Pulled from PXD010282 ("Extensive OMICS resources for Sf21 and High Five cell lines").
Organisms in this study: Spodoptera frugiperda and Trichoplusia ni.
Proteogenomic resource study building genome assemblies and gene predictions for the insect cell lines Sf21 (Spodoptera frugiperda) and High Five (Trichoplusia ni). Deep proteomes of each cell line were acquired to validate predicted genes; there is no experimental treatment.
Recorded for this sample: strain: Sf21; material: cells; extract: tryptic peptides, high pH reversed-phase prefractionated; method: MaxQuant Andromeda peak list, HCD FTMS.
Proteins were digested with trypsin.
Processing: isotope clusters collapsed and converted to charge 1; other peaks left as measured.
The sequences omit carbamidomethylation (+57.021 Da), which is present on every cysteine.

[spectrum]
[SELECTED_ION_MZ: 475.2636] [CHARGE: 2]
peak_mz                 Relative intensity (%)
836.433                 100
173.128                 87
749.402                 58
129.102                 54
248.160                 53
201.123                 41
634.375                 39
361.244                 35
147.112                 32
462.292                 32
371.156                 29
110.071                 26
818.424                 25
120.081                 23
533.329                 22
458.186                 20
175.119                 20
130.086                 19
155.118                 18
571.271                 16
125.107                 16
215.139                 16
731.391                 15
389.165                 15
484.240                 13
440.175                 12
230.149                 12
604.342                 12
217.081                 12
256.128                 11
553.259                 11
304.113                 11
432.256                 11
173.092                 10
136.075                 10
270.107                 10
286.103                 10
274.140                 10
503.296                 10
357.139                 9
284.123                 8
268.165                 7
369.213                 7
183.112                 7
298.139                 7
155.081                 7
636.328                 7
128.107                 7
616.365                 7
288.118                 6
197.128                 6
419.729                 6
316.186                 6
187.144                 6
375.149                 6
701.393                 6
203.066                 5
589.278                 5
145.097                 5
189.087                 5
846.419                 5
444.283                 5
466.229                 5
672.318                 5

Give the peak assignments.
147.112 (y1); 248.160 (y2); 361.244 (y3); 462.292 (y4); 533.329 (y5); 634.375 (y6); 749.402 (y7); 836.433 (y8); 201.123 (b2); 589.278 (b6); 129.102 (y1-H2O); 130.086 (y1-NH3); 230.149 (y2-H2O); 444.283 (y4-H2O); 616.365 (y6-H2O); 731.391 (y7-H2O); 818.424 (y8-H2O); 183.112 (b2-H2O); 298.139 (b3-H2O); 571.271 (b6-H2O); 173.128 (a2); 145.097 (int(TA-CO)); 155.081 (int(TA-H2O)); 173.092 (int(TA)); 187.144 (int(TL-CO)); 189.087 (int(DT-CO)); 197.128 (int(TL-H2O)); 203.066 (int(SD)); 215.139 (int(TL)); 217.081 (int(DT)); 256.128 (int(TAT-H2O)); 270.107 (int(DTA-H2O)); 274.140 (int(TAT)); 286.103 (int(SDT-H2O)); 288.118 (int(DTA)); 304.113 (int(SDT)); 316.186 (int(TLT)); 375.149 (int(SDTA)); 389.165 (int(DTAT))

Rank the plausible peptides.
LSDTATLTK, 99%